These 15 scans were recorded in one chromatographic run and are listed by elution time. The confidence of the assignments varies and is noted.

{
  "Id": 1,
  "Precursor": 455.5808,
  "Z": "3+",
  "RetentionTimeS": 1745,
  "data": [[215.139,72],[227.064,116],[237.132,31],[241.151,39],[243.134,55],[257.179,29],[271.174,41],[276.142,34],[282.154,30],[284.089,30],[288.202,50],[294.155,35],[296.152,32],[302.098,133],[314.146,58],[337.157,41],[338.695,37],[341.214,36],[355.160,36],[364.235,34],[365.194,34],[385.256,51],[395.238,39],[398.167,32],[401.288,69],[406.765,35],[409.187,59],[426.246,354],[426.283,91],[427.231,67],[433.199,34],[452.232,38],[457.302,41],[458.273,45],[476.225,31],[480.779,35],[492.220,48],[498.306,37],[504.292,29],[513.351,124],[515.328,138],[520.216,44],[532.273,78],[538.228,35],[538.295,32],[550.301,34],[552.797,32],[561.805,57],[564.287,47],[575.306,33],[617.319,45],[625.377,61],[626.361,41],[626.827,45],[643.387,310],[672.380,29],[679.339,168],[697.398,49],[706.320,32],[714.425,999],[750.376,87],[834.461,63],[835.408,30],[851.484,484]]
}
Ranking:
- IEDGVHAQNLIR [very strong, 99%]
Theoretical neutral mass: 1363.7208 Da
Error: -0.2 ppm
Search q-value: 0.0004
Precursor neutral mass: 1363.721 Da
Matched peaks: a2 = 215.139 | int. VH = 237.132 | b2 = 243.134 | y2-NH3 = 271.174 | int. EDG-H2O = 284.089 | y2 = 288.202 | int. GVH = 294.155 | int. EDG = 302.098 | int. AQN = 314.146 | int. GVHA = 365.194 | y3 = 401.288 | y7++ = 426.246 | int. AQNL = 427.231 | y4-NH3 = 498.306 | y9++ = 504.292 | y4 = 515.328 | y10-H2O++ = 552.797 | y10++ = 561.805 | y11-H2O++ = 617.319 | y5-NH3 = 626.361 | y5 = 643.387 | y6-NH3 = 697.398 | y6 = 714.425 | y7-NH3 = 834.461 | y7 = 851.484

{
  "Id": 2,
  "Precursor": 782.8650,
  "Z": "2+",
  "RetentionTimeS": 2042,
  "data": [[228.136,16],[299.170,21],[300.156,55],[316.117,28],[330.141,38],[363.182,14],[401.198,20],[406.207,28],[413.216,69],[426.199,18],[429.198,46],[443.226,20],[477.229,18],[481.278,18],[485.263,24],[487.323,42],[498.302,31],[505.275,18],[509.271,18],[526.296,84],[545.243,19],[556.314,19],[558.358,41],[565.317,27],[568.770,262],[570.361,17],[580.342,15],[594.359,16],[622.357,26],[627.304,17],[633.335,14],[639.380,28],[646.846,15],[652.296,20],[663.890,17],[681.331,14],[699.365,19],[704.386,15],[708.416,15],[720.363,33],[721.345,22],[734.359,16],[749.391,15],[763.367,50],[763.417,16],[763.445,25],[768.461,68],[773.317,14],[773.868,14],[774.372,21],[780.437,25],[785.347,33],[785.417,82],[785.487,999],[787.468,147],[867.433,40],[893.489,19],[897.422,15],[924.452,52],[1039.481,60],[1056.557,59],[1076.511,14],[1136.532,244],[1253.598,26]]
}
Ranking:
- LADEPN(deam)GFSANSSVR [very strong, 99%]
Theoretical neutral mass: 1563.7165 Da
Error: -0.7 ppm
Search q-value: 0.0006
Precursor neutral mass: 1563.715 Da
Matched peaks: b3 = 300.156 | b4 = 429.198 | y11++ = 568.770 | y6 = 633.335 | y7 = 720.363 | parent-H2O++ = 773.868 | parent-H2O++ iso1 = 774.372 | y8 = 867.433 | y9 = 924.452 | y10 = 1039.481 | y11 = 1136.532

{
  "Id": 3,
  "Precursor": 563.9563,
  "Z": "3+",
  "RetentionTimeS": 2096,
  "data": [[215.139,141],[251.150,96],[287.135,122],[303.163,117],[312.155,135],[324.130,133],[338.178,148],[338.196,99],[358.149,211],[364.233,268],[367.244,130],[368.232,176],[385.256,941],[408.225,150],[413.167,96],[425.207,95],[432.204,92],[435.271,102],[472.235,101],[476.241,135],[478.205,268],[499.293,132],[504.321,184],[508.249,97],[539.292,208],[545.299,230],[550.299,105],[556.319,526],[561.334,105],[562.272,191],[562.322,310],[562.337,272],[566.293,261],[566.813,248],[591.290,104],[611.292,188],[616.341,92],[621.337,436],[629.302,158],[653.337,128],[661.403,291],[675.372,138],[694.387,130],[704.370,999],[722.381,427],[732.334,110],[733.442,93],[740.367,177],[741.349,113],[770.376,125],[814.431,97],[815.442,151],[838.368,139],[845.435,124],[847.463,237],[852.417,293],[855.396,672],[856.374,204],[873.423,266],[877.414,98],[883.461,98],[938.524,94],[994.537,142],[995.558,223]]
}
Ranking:
- ILHADATLDSD(-h2o)GNPIR [moderate, 80%]
- ILHADATLDS(-h2o)DGNPIR [very weak, 10%]
Precursor neutral mass: 1688.847 Da
Matched peaks, assuming the first: int. TL = 215.139 | int. LH = 251.150 | int. HAD = 324.130 | b3 = 364.233 | y3-H2O = 367.244 | y3-NH3 = 368.232 | y3 = 385.256 | int. LDSD(-h2o) = 413.167 | b4 = 435.271 | y4 = 499.293 | y5-NH3 = 539.292 | b5 = 550.299 | y5 = 556.319 | y11-NH3++ = 562.272 | b6 = 621.337 | y6 = 653.337 | a7 = 694.387 | b7-H2O = 704.370 | b7 = 722.381 | y7 = 740.367 | y8-NH3 = 838.368 | parent++ = 845.435 | y8 = 855.396

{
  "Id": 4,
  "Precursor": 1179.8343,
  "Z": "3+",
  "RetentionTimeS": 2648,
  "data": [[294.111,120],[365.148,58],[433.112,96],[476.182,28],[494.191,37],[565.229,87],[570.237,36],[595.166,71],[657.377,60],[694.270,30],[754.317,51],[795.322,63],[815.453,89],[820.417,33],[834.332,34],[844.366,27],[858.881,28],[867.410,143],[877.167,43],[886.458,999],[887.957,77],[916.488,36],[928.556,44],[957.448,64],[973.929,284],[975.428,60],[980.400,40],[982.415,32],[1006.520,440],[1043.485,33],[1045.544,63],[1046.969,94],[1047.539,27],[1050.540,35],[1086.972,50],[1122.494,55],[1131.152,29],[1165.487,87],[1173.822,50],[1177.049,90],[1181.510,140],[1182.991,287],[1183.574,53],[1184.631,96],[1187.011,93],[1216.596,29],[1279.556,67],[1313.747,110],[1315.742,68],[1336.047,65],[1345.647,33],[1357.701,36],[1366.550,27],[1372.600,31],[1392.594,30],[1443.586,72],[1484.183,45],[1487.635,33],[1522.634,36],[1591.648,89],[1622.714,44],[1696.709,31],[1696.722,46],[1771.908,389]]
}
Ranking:
- HMEEVQLPDEEHLETEPEAEGQGQTEAEAM(ox)Q [strong, 90%]
Theoretical neutral mass: 3536.4832 Da
Error: -0.6 ppm
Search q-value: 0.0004
Precursor neutral mass: 3536.481 Da
Matched peaks: y2 = 294.111 | y3 = 365.148 | y4-H2O = 476.182 | y4 = 494.191 | y5 = 565.229 | y6 = 694.270 | b6 = 754.317 | y7 = 795.322 | b14++ = 858.881 | b7 = 867.410 | b16++ = 973.929 | y9 = 980.400 | b18++ = 1086.972 | b19++ = 1122.494 | y11 = 1165.487 | parent-H2O+++ = 1173.822 | b20++ = 1187.011 | b22++ = 1279.556 | y24++ = 1336.047 | y25++ = 1392.594 | y15 = 1591.648 | b29++ = 1622.714

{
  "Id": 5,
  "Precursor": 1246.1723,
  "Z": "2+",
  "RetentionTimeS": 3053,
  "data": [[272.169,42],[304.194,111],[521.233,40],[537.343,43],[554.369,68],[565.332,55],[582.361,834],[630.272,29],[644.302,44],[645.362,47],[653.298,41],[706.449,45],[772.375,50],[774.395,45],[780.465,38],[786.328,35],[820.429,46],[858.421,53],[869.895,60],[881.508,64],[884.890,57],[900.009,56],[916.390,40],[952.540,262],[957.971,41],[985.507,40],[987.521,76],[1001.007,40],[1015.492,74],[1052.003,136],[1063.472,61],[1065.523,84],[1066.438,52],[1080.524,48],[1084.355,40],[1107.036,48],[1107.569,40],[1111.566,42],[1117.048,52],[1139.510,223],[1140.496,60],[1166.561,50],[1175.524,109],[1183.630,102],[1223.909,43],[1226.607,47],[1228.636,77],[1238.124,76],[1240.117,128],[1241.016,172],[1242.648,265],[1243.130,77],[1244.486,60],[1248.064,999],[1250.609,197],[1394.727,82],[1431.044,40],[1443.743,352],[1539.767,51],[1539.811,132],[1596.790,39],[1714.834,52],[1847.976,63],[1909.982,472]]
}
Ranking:
- AGIQLVPTTAPASTPVGTNAPLAESK [very weak, 35%]
- something unlisted [moderate, 65%]
Precursor neutral mass: 2490.330 Da
Matched peaks: a6 = 554.369 | b6-NH3 = 565.332 | b6 = 582.361 | b8 = 780.465 | b9 = 881.508 | b10 = 952.540 | y10 = 987.521 | y12 = 1183.630 | y16 = 1539.811 | b20 = 1847.976 | y20 = 1909.982

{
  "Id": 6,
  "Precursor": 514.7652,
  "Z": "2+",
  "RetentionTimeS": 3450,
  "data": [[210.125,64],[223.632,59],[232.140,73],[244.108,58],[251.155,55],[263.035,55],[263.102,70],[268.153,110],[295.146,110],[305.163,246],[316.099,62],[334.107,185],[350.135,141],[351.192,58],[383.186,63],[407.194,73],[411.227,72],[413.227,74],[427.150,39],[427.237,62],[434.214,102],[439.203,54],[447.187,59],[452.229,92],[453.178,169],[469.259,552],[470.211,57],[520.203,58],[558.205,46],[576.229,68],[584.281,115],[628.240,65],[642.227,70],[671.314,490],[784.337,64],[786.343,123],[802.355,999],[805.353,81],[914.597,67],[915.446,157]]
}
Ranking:
- ILMSDFFR [very strong, 99%]
Theoretical neutral mass: 1027.5161 Da
Error: -0.2 ppm
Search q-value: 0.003
Precursor neutral mass: 1027.516 Da
Matched peaks: int. DF = 263.102 | int. FF = 295.146 | y2-NH3 = 305.163 | int. MSD = 334.107 | int. SDF = 350.135 | b4-H2O = 427.237 | int. LMSD = 447.187 | y3-NH3 = 452.229 | y3 = 469.259 | y4 = 584.281 | y5 = 671.314 | y6-H2O = 784.337 | y6 = 802.355 | y7 = 915.446

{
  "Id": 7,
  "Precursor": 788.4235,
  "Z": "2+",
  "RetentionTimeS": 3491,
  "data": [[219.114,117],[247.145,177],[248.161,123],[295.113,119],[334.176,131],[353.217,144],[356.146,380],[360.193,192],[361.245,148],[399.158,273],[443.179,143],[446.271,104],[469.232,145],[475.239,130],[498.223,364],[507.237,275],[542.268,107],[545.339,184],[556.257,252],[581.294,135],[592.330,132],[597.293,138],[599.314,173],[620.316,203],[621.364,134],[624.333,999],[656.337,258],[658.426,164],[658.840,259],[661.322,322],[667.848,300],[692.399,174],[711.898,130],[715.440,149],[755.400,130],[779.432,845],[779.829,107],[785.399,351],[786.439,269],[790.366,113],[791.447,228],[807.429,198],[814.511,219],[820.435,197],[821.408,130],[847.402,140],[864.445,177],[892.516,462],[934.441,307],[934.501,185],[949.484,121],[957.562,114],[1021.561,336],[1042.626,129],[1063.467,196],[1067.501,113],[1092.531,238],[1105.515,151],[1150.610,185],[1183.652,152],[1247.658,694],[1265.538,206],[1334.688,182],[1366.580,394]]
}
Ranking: none found
Precursor neutral mass: 1574.832 Da

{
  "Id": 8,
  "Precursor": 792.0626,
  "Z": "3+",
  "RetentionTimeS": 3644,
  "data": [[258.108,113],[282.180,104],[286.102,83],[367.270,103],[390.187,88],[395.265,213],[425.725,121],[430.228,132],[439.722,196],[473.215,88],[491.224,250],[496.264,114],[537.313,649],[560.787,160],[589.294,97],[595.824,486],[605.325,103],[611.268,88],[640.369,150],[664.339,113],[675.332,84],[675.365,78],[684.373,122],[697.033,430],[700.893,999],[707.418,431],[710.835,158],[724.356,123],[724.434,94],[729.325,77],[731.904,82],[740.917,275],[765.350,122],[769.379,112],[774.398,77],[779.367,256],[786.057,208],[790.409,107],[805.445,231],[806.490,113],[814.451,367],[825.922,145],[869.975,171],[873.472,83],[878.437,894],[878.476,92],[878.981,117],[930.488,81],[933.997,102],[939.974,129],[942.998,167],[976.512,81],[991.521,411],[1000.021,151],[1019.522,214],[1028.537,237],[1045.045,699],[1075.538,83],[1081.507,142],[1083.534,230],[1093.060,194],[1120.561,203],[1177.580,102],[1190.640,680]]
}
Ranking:
- (+26)-DGSPLDLLSVHETSQEPLPEGK [weak, 40%]
- something unlisted [weak, 60%]
Precursor neutral mass: 2373.166 Da
Matched peaks: a3 = 258.108 | b3 = 286.102 | y4 = 430.228 | b6 = 611.268 | y6 = 640.369 | y19+++ = 697.033 | b7 = 724.356 | y14++ = 769.379 | parent-H2O+++ = 786.057 | y15++ = 825.922 | y17++ = 939.974 | y19++ = 1045.045

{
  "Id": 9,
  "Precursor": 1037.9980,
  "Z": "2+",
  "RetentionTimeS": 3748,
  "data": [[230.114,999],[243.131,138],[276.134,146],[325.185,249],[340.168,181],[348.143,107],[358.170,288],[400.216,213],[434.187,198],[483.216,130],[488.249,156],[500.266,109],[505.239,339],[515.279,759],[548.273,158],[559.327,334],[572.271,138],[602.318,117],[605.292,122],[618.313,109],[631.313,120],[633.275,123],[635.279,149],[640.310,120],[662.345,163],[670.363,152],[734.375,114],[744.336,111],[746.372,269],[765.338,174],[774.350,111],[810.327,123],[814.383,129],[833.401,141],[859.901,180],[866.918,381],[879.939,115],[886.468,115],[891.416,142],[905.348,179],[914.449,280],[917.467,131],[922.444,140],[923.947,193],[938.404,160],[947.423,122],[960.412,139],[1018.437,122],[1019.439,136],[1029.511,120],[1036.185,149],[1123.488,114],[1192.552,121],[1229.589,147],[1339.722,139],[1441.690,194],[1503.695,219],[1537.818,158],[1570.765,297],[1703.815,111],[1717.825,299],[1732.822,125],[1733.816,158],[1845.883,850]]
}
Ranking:
- GVSVPALDKDC(cam)LWEFQPN [weak, 50%]
- something unlisted [weak, 50%]
Precursor neutral mass: 2073.981 Da
Matched peaks: y2 = 230.114 | b4-H2O = 325.185 | y3 = 358.170 | y4 = 505.239 | y12-NH3++ = 774.350 | y14++ = 866.918 | b16-H2O++ = 914.449 | b13 = 1441.690 | b14 = 1570.765 | b15 = 1717.825 | y14 = 1732.822 | y14 iso1 = 1733.816 | b16 = 1845.883

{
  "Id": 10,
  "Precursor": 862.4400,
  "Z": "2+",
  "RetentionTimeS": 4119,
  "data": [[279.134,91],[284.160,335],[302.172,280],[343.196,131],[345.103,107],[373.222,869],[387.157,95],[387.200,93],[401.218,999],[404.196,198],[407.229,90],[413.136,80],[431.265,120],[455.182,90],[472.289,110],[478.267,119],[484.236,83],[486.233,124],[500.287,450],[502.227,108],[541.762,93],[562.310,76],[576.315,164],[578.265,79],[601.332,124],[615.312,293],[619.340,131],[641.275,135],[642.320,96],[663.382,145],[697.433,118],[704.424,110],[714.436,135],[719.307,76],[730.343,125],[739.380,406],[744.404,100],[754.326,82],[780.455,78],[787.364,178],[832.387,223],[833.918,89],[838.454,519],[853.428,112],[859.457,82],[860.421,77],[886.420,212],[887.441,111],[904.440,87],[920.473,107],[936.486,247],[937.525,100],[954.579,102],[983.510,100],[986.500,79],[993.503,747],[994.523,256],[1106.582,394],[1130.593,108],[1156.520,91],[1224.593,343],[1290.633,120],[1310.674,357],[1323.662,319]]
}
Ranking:
- (+26)-LGGFVDDGVVYGQLMK [strong, 90%]
Theoretical neutral mass: 1722.8651 Da
Error: +0.2 ppm
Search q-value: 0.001
Precursor neutral mass: 1722.865 Da
Matched peaks: a4 = 373.222 | b4 = 401.218 | a5 = 472.289 | b5 = 500.287 | y5 = 576.315 | b6 = 615.312 | b7 = 730.343 | y6 = 739.380 | b8 = 787.364 | y7 = 838.454 | parent-H2O++ = 853.428 | b9 = 886.420 | y8 = 937.525 | y9 = 994.523 | y11 = 1224.593 | y12 = 1323.662

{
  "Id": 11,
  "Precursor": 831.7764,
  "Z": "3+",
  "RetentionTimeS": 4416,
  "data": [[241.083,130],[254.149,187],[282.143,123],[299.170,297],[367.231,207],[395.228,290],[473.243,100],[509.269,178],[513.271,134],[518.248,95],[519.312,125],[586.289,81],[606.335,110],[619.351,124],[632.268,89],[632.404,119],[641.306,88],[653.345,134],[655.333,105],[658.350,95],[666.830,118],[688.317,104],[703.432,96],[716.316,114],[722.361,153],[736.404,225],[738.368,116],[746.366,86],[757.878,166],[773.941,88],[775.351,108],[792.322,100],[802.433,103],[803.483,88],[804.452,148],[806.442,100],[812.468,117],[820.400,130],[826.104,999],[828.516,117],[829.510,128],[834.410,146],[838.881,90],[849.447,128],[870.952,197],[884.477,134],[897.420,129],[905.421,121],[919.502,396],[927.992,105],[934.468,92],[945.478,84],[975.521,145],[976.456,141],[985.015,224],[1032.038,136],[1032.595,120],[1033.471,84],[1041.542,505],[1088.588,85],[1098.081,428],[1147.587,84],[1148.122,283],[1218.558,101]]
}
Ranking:
- QAVINNLEEAHELIDTAISTALK [strong, 90%]
Theoretical neutral mass: 2492.3122 Da
Error: -1.9 ppm
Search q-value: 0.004
Precursor neutral mass: 2492.307 Da
Matched peaks: b3-NH3 = 282.143 | b3 = 299.170 | b4-NH3 = 395.228 | b5-NH3 = 509.269 | y5 = 519.312 | y6 = 632.404 | y7 = 703.432 | b13-H2O++ = 722.361 | b7-NH3 = 736.404 | y15++ = 806.442 | parent-NH3+++ = 826.104 | y16++ = 870.952 | y9 = 919.502 | y18-H2O++ = 975.521 | y10 = 1032.595 | y19++ = 1041.542 | y20++ = 1098.081

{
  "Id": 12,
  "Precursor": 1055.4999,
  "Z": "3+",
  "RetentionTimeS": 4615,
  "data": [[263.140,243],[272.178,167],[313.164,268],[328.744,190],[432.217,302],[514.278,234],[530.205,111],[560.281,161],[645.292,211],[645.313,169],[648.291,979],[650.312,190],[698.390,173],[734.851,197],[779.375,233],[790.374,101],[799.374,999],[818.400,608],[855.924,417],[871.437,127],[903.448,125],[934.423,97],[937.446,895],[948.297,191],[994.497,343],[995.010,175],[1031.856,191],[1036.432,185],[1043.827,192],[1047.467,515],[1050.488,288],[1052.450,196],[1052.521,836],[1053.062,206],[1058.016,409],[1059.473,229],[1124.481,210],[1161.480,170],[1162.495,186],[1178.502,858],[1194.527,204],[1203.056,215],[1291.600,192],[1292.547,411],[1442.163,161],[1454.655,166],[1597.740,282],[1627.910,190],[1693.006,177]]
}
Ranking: no reliable match
Precursor neutral mass: 3163.478 Da

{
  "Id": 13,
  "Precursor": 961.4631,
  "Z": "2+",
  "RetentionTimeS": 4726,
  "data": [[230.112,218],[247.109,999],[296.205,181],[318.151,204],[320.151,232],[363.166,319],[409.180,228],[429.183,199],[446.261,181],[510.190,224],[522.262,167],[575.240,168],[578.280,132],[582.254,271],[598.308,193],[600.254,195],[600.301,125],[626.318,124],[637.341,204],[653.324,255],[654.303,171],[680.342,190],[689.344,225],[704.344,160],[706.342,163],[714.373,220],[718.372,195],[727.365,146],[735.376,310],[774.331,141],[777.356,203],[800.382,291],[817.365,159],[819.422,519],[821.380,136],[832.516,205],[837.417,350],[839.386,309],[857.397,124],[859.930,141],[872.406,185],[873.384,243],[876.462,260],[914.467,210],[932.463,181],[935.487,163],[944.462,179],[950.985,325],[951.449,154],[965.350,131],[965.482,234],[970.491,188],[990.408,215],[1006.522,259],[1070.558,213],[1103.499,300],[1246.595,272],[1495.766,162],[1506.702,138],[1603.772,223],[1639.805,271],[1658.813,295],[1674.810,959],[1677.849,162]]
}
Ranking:
- SQFTELISGLGDQDLAPM [moderate, 75%]
- something unlisted [very weak, 25%]
Precursor neutral mass: 1920.912 Da
Matched peaks: y2 = 247.109 | y3 = 318.151 | b3 = 363.166 | b5-H2O = 575.240 | b6 = 706.342 | b7 = 819.422 | y11 = 1103.499 | b16-NH3 = 1658.813

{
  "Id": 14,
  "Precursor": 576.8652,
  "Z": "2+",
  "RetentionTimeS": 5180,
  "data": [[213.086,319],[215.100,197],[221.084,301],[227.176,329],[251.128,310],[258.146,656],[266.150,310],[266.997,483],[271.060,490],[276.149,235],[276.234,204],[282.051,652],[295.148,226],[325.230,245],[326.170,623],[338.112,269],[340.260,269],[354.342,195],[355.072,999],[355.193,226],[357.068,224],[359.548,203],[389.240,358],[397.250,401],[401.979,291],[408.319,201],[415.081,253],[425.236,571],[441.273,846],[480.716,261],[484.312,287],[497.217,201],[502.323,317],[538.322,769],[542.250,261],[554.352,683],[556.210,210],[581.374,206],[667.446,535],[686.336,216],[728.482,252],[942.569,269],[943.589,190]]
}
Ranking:
- (+26)-IADVLLLLEK [strong, 90%]
Theoretical neutral mass: 1151.7166 Da
Error: -0.6 ppm
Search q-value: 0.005
Precursor neutral mass: 1151.716 Da
Matched peaks: y2-H2O = 258.146 | b3 = 326.170 | int. LLL = 340.260 | y3 = 389.240 | b4 = 425.236 | int. DVLL = 441.273 | y4-H2O = 484.312 | y4 = 502.323 | b5 = 538.322 | y6 = 728.482 | y8 = 942.569

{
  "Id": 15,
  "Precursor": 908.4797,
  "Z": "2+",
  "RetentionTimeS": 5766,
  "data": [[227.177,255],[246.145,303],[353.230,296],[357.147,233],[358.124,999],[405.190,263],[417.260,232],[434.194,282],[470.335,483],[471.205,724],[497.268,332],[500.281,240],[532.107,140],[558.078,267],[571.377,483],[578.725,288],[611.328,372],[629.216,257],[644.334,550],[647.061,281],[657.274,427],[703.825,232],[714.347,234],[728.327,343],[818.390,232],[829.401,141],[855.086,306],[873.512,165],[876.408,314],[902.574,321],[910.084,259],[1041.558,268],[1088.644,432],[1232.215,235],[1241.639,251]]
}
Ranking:
- (+26)-SDELDAAWALFTPLLK [weak, 40%]
- something unlisted [weak, 60%]
Precursor neutral mass: 1814.945 Da
Matched peaks: b3 = 358.124 | y4 = 470.335 | b4 = 471.205 | y5 = 571.377 | b6 = 657.274 | y8 = 902.574 | y9 = 1088.644

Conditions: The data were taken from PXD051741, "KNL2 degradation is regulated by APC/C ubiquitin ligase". This sample is of Arabidopsis thaliana origin. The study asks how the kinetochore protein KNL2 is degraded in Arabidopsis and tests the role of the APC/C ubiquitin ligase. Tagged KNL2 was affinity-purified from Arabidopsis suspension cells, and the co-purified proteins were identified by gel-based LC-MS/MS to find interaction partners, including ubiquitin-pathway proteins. Sample conditions: extract: IgG bead affinity purification, in-gel tryptic digest. The proteins were cleaved with trypsin. Instrument | maXis.